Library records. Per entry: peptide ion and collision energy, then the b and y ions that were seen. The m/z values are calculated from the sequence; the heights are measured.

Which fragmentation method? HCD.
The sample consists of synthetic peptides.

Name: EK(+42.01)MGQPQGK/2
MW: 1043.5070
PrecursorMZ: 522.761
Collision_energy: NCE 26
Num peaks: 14
147.113 7 y1
204.134 19 y2
300.155 26 b2
332.193 3 y3
373.187 5 y7^2
429.246 100 y4
431.196 7 b3
458.239 6 y8^2
557.304 5 y5
614.326 64 y6
616.276 5 b5
745.366 90 y7
841.387 1 b7
898.409 1 b8

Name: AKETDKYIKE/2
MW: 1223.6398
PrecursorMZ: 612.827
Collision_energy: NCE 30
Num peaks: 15
148.060 27 y1
200.139 67 b2
276.155 82 y2
329.182 21 b3
389.239 12 y3
513.261 15 y8^2
539.301 100 b9^2
545.257 18 b5
552.303 21 y4
577.309 33 y9^2
680.398 27 y5
836.415 27 b7
896.472 48 y7
949.499 82 b8
1025.515 88 y8

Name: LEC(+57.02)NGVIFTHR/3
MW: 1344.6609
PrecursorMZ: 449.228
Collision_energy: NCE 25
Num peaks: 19
175.119 11 y1
207.116 2 y3^2
243.134 21 b2
280.651 15 y4^2
312.178 8 y2
337.193 16 y5^2
403.165 6 b3
413.226 33 y3
415.238 2 y7^2
472.259 6 y8^2
552.274 73 y9^2
560.294 81 y4
574.229 22 b5
616.796 100 y10^2
673.378 57 y5
772.446 5 y6
786.381 4 b7
829.468 9 y7
943.511 5 y8

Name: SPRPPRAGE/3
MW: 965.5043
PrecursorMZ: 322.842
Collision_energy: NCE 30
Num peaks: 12
148.060 5 y1
171.100 2 b3^2
205.082 3 y2
313.666 7 y6^2
341.193 5 b3
346.204 5 b6^2
391.717 16 y7^2
410.233 4 b8^2
432.220 8 y4
440.243 100 y8^2
529.273 16 y5
626.326 36 y6

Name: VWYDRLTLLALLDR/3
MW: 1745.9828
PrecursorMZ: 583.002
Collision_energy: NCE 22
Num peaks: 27
175.119 2 y1
258.661 2 y4^2
286.155 23 b2
290.146 5 y2
294.179 3 y5^2
350.721 7 y6^2
403.230 18 y3
407.263 2 y7^2
467.743 6 b7^2
516.314 25 y4
524.285 11 b8^2
580.827 13 b9^2
587.351 36 y5
592.380 1 y10^2
616.345 12 b10^2
649.893 7 y11^2
672.887 4 b11^2
700.435 14 y6
729.429 1 b12^2
731.425 100 y12^2
813.519 4 y7
824.464 17 y13^2
833.430 1 b6
934.478 4 b7
1047.562 13 b8
1160.646 2 b9
1231.683 3 b10

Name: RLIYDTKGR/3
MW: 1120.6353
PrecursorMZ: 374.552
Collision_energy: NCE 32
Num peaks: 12
175.119 16 y1
180.621 10 y3^2
231.145 46 y4^2
232.140 100 y2
270.192 31 b2
360.235 63 y3
383.277 68 b3
461.283 33 y4
546.340 24 b4
576.310 28 y5
661.367 80 b5
739.373 6 y6

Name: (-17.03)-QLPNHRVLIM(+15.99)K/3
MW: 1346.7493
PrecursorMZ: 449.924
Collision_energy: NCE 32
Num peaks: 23
147.113 42 y1
225.123 18 b2
294.148 38 y2
322.176 4 b3
365.193 36 b6^2
388.247 16 y6^2
407.232 20 y3
414.727 38 b7^2
456.776 56 y7^2
471.269 76 b8^2
513.797 92 y8^2
520.316 8 y4
527.811 28 b9^2
562.324 100 y9^2
573.278 4 b5
601.329 6 b10^2
729.379 4 b6
775.486 4 y6
828.448 4 b7
912.545 4 y7
941.532 6 b8
1026.588 2 y8
1054.616 2 b9

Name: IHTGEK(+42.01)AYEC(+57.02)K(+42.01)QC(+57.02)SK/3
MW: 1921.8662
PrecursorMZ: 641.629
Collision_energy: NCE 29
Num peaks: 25
147.113 13 y1
234.145 16 y2
251.150 21 b2
346.673 5 y5^2
352.198 7 b3
354.687 36 b6^2
390.206 19 b7^2
394.175 39 y3
426.689 20 y6^2
471.738 5 b8^2
522.234 31 y4
536.259 2 b9^2
538.262 11 b5
572.742 12 y8^2
692.340 36 y5
701.327 2 b11^2
708.367 41 b6
779.405 100 b7
852.370 86 y6
942.468 23 b8
981.413 64 y7
1071.510 15 b9
1144.476 29 y8
1215.513 9 y9
1231.541 3 b10

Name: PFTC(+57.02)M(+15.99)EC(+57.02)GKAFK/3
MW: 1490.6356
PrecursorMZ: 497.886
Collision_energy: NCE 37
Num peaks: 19
147.113 100 y1
245.128 61 b2
275.671 2 y5^2
294.181 71 y2
346.176 23 b3
355.686 10 y6^2
365.218 67 y3
493.313 15 y4
493.725 7 y8^2
506.207 43 b4
550.335 68 y5
573.741 25 y9^2
624.265 15 y10^2
653.242 7 b5
710.365 74 y6
782.285 9 b6
839.408 59 y7
986.443 26 y8
1146.474 9 y9